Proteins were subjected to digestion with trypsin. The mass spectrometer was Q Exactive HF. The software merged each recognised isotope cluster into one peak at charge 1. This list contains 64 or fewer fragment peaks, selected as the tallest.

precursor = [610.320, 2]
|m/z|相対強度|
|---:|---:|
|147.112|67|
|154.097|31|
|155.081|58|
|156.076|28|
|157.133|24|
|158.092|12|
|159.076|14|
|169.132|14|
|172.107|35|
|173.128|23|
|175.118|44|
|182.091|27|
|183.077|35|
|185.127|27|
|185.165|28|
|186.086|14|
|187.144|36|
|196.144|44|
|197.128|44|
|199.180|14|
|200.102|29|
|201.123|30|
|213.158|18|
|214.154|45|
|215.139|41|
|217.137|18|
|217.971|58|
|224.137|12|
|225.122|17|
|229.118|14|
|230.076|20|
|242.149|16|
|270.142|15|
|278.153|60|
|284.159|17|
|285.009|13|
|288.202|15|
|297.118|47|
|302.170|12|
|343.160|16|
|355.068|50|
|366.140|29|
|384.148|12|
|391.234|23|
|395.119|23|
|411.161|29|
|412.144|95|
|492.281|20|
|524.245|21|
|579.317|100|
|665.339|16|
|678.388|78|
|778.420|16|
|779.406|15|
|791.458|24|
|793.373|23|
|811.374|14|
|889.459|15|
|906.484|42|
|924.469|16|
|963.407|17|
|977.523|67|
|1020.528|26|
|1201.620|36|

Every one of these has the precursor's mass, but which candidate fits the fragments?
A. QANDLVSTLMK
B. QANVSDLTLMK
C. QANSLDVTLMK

A: QANDLVSTLMK. b and y ions with a match: 10 for A, 7 for B and 7 for C.

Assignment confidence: 99%
Fragment assignments: 147.112 y1; 278.153 y2; 391.234 y3; 492.281 y4; 579.317 y5; 678.388 y6; 791.458 y7; 906.484 y8; 1020.528 y9; 200.102 b2; 889.459 y8-NH3; 182.091 b2-H2O; 183.077 b2-NH3; 297.118 b3-NH3; 411.161 b4-H2O; 412.144 b4-NH3; 524.245 b5-H2O; 811.374 b8-H2O; 924.469 b9-H2O; 172.107 a2; 158.092 internal-AN-CO; 185.165 internal-LV-CO; 186.086 internal-AN; 187.144 internal-TL-CO; 197.128 internal-TL-H2O; 201.123 internal-DL-CO; 213.158 internal-LV; 215.139 internal-TL; 229.118 internal-DL; 230.076 internal-ND; 284.159 internal-STL-H2O; 302.170 internal-STL; 343.160 internal-NDL